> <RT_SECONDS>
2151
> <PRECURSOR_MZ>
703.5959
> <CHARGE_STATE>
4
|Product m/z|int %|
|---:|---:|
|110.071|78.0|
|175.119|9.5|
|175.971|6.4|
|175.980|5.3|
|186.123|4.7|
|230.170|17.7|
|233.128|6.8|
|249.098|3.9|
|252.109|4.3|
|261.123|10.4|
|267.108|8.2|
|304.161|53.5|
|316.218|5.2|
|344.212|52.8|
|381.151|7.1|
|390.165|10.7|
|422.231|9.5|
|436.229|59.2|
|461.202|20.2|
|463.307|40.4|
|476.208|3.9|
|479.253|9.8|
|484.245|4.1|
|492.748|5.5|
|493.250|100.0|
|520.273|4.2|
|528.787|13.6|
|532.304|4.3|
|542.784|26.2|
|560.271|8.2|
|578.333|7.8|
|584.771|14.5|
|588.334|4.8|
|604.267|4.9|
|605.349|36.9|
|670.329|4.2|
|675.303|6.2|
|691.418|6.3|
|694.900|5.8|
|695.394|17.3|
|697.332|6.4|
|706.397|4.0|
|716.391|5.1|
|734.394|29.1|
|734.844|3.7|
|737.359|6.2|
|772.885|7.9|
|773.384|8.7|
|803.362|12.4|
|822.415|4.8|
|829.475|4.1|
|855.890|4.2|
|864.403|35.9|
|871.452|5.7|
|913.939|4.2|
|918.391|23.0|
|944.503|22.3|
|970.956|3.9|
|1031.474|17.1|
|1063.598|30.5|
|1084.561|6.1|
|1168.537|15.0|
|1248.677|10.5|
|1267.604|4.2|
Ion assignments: y1 +R (175.119) | y2 +E (304.161) | y4 +GD (476.208) | y5 +Q (604.267) | y6 +A (675.303) | y7 +Q (803.362) | y8 +D (918.391) | y9 +L (1031.474) | y10 +H (1168.537) | y10^2 (584.771) | y11 +V (1267.604) | y15^2 (864.403) | y16^2 +V (913.939) | y17^2 +N (970.956) | b3 +[TMT6plex]-FLD (605.349) | b4 +E (734.394) | b5 +H (871.452) | b5^2 (436.229) | b6^2 +N (493.250) | b7 +V (1084.561) | b7^2 (542.784) | b10^2 +PYE (737.359) | b11^2 +A (772.885) | b12^2 +V (822.415) | b15^3 +HLD (670.329) | y15-NH3^2 (855.890) | b6-H2O^2 (484.245) | a4 (706.397) | internal PY-CO (233.128) | internal EH-H2O (249.098) | internal HN (252.109) | internal PY (261.123) | internal EH (267.108) | internal EHN (381.151) | internal PYE (390.165) | internal PYEA (461.202) | internal PYEAV (560.271) | internal PYEAVH (697.332) | imm(H) (110.071) | intact tag (230.170) | b11^2 isotope (773.384)
Potential peptides:
1. [TMT6plex]-FLDEHNVPYEAVHLDQAQGDER - high
Modifications: a TMT 6/10/11-plex tag on the N-terminus
Intensity explained: 71%
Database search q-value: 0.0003
Protein match: Glutaredoxin family protein (DQK91_14915, A0A6P1ZF32)
Position in protein: 29-50
Precursor neutral mass: 2810.354 Da
Order taken from the database: F1-D3, P8-E10, G19-D20
Likely co-fragmented peptide: [TMT6plex]-NPFQLDSK[TMT6plex]/2 at m/z 703.91, with y2 (463.307) | y3 (578.333) | b3 (588.334) | y4 (691.418) | b4 (716.391) | b5 (829.475) | b6 (944.503) | y7 (1063.598)

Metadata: Species sampled: Oceanidesulfovibrio marinus. A sulfate-reducing bacterium isolated from deep-sea cold seep sediment was grown in sulfate-reducing medium with different added sulfur sources (sulfate, thiosulfate, sulfite, sulfide) or incubated in situ at a cold seep versus the laboratory, and its proteome was compared by TMT-labelled quantitative proteomics. The runs are high-pH reverse-phase fractions of a pooled TMT-labelled peptide mixture. The sample: run type: fraction series; strain: CS1; material: cells. The protein sample was treated with trypsin for digestion. Run on Q Exactive Plus, fragmented with HCD.